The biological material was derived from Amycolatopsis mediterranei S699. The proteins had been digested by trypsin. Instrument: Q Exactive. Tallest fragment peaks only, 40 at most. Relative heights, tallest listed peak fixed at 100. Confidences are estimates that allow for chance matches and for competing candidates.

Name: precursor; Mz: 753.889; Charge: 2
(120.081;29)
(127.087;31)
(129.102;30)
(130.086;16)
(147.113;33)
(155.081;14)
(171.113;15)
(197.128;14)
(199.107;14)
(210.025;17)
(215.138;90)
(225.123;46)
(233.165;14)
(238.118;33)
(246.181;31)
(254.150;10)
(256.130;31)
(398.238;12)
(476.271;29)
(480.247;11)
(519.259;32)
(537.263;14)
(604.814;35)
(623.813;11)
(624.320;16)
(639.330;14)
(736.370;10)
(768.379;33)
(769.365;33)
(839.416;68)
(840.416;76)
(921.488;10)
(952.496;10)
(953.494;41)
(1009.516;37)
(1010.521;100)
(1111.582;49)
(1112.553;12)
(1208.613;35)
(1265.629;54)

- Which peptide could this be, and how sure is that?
  ELGPTGLAEYTEVK [0.99]

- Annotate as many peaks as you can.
  y1-H2O 129.102
y1-NH3 130.086
y1 147.113
a2 215.138
b2-H2O 225.123
int. GPT-H2O 238.118
y2 246.181
int. GPT 256.130
y4 476.271
b5-H2O 480.247
b6-H2O 537.263
y12-H2O^2 623.813
y12-H2O^2 13C 624.320
y5 639.330
y6 768.379
y7 839.416
y8 952.496
y9 1009.516

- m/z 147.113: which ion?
  That's y1 at m/z 147.113, in other words the last residue (K), charge 1+.

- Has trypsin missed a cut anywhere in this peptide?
  The peptide contains none.

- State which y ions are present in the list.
  y1, y2, y4, y5, y6, y7, y8 and y9.